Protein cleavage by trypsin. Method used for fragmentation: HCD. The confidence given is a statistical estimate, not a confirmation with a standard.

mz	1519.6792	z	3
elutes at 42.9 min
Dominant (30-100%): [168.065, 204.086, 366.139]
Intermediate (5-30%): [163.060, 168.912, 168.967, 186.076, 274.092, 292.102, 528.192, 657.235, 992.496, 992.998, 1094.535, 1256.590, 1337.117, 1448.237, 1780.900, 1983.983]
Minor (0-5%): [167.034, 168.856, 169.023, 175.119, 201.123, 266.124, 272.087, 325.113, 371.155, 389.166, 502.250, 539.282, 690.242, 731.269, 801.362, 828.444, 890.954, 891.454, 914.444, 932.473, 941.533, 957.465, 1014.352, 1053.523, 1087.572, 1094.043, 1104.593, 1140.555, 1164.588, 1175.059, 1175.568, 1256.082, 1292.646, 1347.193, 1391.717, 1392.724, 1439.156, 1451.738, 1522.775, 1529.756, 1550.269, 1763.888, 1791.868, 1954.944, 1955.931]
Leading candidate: none found
Observed mass: 4556.016 Da